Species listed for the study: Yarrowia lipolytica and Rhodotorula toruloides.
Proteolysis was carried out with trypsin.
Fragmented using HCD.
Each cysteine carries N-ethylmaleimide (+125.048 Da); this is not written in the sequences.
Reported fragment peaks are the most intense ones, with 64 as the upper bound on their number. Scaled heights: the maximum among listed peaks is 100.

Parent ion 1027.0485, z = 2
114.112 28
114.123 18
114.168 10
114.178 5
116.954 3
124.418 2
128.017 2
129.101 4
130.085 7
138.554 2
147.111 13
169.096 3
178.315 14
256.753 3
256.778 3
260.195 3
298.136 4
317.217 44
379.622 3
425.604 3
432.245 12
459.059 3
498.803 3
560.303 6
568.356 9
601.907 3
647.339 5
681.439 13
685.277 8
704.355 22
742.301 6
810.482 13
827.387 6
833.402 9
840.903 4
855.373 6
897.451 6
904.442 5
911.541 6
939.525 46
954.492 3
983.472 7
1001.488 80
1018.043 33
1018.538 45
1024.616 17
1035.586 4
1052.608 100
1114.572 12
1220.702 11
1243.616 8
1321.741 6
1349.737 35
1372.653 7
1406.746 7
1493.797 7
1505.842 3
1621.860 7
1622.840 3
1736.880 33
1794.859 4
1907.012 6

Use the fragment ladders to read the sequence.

The precursor's neutral mass is 2052.082 Da, given m/z 1027.0485 and charge 2+.

y ladder as read from the C-terminus, with water plus a proton (19.018) as the base:
y1 147.111: +128.093 = K
y2 260.195: +113.084 = L/I
y3 317.217: +57.022 = G
y4 432.245: +115.028 = D
y5 560.303: +128.058 = Q
y6 647.339: +87.036 = S
y7 704.355: +57.016 = G
y8 833.402: +129.047 = E
y9 904.442: +71.040 = A
y10 1001.488: +97.046 = P
y11 1114.572: +113.084 = L/I
y12 1243.616: +129.044 = E
y13 1372.653: +129.037 = E
Intact peptide (MH+) less the final y ion: 680.44 = a gap, not read here

The b ions, taken from the N-terminus, build up from a proton (1.007):
b ion 568.356: +567.349 = a gap, not read here
b ion 681.439: +113.083 = L/I
b ion 810.482: +129.043 = E
b ion 939.525: +129.043 = E
b ion 1052.608: +113.083 = L/I
b ion 1220.702: +168.094 = a gap that fits A + P (order open)
b ion 1349.737: +129.035 = E
b ion 1406.746: +57.009 = G
b ion 1493.797: +87.051 = S
b ion 1621.860: +128.063 = Q
b ion 1736.880: +115.020 = D
Whole peptide (MH+, less water) minus the last b ion: 298.20 = a gap, not read here

The steps fix [gap 567.349]LEELPAEGSQDGLK, where a mass stands for residues that they leave open. I and L are not distinguished.

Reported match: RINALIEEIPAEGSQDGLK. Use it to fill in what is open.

567.349 = RINAL (calculated 567.349)
The peptide's calculated mass is 2052.085 Da.

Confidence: 0.99
Annotated peaks:
129.10 y1-18
130.09 y1-17
147.11 y1
169.10 internal PA
260.20 y2
317.22 y3
432.25 y4
560.30 y5
568.36 b5
647.34 y6
681.44 b6
704.36 y7
810.48 b7
833.40 y8
897.45 b17^2
904.44 y9
939.53 b8
983.47 y10-18
1001.49 y10
1018.04 precursor-18^2
1018.54 precursor-17^2
1024.62 a9
1035.59 b9-17
1052.61 b9
1114.57 y11
1220.70 b11
1243.62 y12
1321.74 a12
1349.74 b12
1372.65 y13
1406.75 b13
1493.80 b14
1621.86 b15
1736.88 b16